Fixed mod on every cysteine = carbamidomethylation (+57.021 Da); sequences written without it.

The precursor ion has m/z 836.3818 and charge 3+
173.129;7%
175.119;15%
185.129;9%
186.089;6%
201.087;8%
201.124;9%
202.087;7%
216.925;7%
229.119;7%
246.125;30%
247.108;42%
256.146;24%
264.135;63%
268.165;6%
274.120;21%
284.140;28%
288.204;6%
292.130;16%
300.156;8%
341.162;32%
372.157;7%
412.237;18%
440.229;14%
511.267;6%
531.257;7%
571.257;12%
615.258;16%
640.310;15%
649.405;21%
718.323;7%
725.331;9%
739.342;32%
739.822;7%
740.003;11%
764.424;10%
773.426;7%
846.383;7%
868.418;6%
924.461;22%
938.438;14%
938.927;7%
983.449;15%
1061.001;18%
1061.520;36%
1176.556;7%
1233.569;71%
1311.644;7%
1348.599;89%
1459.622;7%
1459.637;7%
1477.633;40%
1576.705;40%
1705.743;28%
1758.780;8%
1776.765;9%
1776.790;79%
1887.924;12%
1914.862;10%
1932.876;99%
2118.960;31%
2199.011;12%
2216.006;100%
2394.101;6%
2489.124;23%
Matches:
#1 QYPWGVAEVEN(deam)GDHCDFTLLR - confident, 99%
PTMs: deamidation on N11; Mass error: +0.5 ppm; Bond coverage: 17 of 20; From protein: Septin-7 (septin7b, Q4V8R9); Organism: Danio rerio; Order not fixed by the main ion series: Q1-Y2, F17-L19
Fragment annotation:
173.129;7% (?)
175.119;15% (y1)
185.129;9% (?)
186.089;6% (?)
201.087;8% (internal-AE)
201.124;9% (internal-EV-CO)
202.087;7% (?)
216.925;7% (?)
229.119;7% (internal-EV)
246.125;30% (?)
247.108;42% (?)
256.146;24% (internal-PW-CO)
264.135;63% (a2)
268.165;6% (?)
274.120;21% (b2-H2O)
284.140;28% (internal-PW)
288.204;6% (y2)
292.130;16% (b2)
300.156;8% (internal-VAE)
341.162;32% (internal-PWG)
372.157;7% (b3-NH3)
412.237;18% (?)
440.229;14% (internal-PWGV)
511.267;6% (internal-PWGVA)
531.257;7% (y8++)
571.257;12% (?)
615.258;16% (b5-NH3)
640.310;15% (internal-PWGVAE)
649.405;21% (y5)
718.323;7% (?)
725.331;9% (?)
739.342;32% (y19+++)
739.822;7% (?)
740.003;11% (?)
764.424;10% (y6)
773.426;7% (?)
846.383;7% (?)
868.418;6% (?)
924.461;22% (y7)
938.438;14% (y16++)
938.927;7% (?)
983.449;15% (?)
1061.001;18% (?)
1061.520;36% (y8)
1176.556;7% (y9)
1233.569;71% (y10)
1311.644;7% (?)
1348.599;89% (y11)
1459.622;7% (y12-H2O)
1459.637;7% (?)
1477.633;40% (y12)
1576.705;40% (y13)
1705.743;28% (y14)
1758.780;8% (y15-H2O)
1776.765;9% (?)
1776.790;79% (y15)
1887.924;12% (?)
1914.862;10% (y17-H2O)
1932.876;99% (y17)
2118.960;31% (y18)
2199.011;12% (?)
2216.006;100% (y19)
2394.101;6% (?)
2489.124;23% (?)

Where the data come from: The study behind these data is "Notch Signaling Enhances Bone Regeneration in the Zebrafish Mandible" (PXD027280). Species sampled: Danio rerio. The sample was digested using trypsin. Data acquired on Q Exactive HF. The peak lists were processed by MaxQuant, which moves fragments of known charge to their 1+ m/z.